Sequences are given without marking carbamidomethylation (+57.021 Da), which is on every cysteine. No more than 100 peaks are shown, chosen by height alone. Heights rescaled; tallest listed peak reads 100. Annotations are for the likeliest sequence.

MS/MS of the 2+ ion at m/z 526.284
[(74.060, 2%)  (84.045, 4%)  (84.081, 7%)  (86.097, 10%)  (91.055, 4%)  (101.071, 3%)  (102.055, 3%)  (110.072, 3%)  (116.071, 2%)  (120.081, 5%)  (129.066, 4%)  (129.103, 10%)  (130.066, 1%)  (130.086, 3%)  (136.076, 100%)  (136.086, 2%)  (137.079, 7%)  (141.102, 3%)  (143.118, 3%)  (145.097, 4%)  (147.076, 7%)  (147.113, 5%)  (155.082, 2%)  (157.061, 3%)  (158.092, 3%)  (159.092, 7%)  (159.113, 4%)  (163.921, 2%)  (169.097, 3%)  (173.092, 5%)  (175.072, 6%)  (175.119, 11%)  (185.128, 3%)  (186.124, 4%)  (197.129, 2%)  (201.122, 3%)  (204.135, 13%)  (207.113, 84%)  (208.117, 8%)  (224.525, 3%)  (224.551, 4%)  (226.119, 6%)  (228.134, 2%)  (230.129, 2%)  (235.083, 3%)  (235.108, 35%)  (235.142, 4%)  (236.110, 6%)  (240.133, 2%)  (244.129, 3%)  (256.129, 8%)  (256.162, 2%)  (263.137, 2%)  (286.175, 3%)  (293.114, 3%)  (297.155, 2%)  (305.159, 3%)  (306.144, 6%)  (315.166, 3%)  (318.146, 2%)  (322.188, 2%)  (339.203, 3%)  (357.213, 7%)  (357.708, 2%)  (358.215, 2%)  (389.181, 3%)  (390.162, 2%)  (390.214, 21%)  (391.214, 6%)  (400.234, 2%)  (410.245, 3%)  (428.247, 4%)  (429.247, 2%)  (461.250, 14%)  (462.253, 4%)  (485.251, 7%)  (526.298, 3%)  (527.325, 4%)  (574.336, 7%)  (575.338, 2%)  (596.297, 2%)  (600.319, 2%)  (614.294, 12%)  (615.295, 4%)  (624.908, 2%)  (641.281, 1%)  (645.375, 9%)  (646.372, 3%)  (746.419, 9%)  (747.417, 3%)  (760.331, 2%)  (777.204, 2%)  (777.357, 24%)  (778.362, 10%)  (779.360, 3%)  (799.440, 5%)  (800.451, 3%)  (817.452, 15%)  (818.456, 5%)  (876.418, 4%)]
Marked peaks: y1 +K (147.113); y2 +G (204.135); y3 +W (390.214); y4 +A (461.250); y5 +L (574.336); y6 +A (645.375); y7 +T (746.419); y8 +A (817.452); b2 +AY (235.108); b3 +A (306.144); y1-H2O (129.103); y1-NH3 (130.086); y2-H2O (186.124); y8-H2O (799.440); b4-H2O (389.181); a2 (207.113); internal AT-CO (145.097); internal AT-H2O (155.082); internal AT (173.092); internal AL (185.128); internal ATA-H2O (226.119); internal ATA (244.129); internal TAL (286.175); internal ATAL (357.213); imm T (74.060); imm K-NH3 (84.081); imm L/I (86.097); imm Y (136.076); imm W (159.092); imm Y M+1 (137.079); a2 M+1 (208.117); b2 M+1 (236.110); internal ATAL M+1 (358.215); y3 M+1 (391.214); y4 M+1 (462.253); y5 M+1 (575.338); y6 M+1 (646.372); y7 M+1 (747.417); y8 M+1 (818.456)
Interpretation: AYATALAWGK
Confidence: 0.99
Other candidates: none
PTMs: none | Molecular formula: C50H74N12O13 | Theoretical neutral mass: 1050.5498 Da | Matched intensity: 66% | Backbone bonds with an ion: 8 of 9 | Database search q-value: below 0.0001 | Measured neutral mass: 1050.553 Da

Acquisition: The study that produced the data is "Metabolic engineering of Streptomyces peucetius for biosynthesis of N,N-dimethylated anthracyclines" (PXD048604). In terms of species, the sample is from Streptomyces peucetius subsp. caesius. Biomass lysed in SDS buffer, chloroform-methanol precipitation, RapiGest, DTT/iodoacetamide, trypsin digestion, StageTip C18 desalting; nanoLC (HSS T3 C18) on Q Exactive HF, positive DDA, MaxQuant LFQ. Protein digestion was performed with trypsin. Measured on Q Exactive HF (HCD).